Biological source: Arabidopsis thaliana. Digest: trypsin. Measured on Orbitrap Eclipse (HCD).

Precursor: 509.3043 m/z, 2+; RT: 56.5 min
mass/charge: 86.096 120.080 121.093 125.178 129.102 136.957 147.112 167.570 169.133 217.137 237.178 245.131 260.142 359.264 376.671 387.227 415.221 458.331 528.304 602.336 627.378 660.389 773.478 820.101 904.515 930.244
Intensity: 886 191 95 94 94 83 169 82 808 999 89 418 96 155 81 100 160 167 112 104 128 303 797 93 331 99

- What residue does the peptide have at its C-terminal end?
  That is lysine (K).

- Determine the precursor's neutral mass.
  1016.594 Da, the result of (m/z minus 1.00728) times 2.

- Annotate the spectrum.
  147.112 is y1 +K | 359.264 is y3 +LV | 458.331 is y4 +V | 660.389 is y6 +SD | 773.478 is y7 +L | 904.515 is y8 +M | 245.131 is b2 +IM | 129.102 is y1-H2O | 217.137 is a2 | 86.096 is L/I immonium

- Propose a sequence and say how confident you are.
  IMLSDVLVK (confidence 99%)

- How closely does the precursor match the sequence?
  The deviation from the calculated m/z of 509.3043 is 0.0 ppm.

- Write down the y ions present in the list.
  y1, y3, y4, y6, y7 and y8.